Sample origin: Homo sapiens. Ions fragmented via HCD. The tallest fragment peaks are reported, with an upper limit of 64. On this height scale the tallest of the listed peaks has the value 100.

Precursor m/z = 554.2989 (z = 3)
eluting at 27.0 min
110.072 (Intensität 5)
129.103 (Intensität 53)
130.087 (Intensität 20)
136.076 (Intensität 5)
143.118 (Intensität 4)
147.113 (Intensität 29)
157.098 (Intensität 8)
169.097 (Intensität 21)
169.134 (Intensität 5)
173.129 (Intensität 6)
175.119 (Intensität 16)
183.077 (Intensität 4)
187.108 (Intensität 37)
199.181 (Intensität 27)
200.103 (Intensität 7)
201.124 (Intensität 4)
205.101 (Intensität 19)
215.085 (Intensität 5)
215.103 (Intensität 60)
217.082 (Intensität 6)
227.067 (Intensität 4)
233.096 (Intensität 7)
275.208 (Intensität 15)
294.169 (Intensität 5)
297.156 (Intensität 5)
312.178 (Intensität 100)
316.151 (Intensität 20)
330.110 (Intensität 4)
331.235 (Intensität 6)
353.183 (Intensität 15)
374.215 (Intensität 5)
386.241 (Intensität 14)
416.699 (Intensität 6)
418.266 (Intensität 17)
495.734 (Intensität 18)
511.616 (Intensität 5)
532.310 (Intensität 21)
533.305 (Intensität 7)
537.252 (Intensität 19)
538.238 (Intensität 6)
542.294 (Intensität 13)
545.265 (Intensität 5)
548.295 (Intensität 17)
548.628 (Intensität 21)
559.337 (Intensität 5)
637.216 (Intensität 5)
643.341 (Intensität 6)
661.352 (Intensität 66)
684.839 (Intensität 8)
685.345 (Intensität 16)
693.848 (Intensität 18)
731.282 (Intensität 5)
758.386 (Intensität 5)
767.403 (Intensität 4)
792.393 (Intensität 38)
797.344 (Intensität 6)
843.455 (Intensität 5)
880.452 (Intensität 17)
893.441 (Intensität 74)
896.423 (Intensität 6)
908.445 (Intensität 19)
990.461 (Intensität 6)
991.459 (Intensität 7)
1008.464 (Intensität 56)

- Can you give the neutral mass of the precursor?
  1659.875 Da; that is (m/z − 1.00728) times 3.

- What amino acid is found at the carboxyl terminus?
  Residue: lysine (K).

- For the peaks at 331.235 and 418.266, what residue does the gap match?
  The distance between the peaks is 87.031, which fits the residue mass of serine (S), 87.032.

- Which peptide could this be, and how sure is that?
  1) LRQRVDTMENSAIK: near certain

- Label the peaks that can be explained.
  y(1) at 147.113, y(3) at 331.235, y(4) at 418.266, y(5) at 532.310, y(6) at 661.352, y(7) at 792.393, y(8) at 893.441, y(9) at 1008.464, y(1)-H2O at 129.103, y(1)-NH3 at 130.087, y(4)-NH3^2+ at 201.124, y(6)-H2O at 643.341, y(9)-H2O at 990.461, y(9)-H2O^2+ at 495.734, y(10)-H2O^2+ at 545.265, precursor-H2O^3+ at 548.295, precursor-NH3^3+ at 548.628, internal-VDT at 316.151, y(9)-H2O M+1 at 991.459

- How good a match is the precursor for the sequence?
  Theoretical m/z 554.2982; mass error +1.3 ppm.

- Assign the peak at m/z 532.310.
  m/z 532.310, ion y(5), the last 5 residues (NSAIK), charge 1+.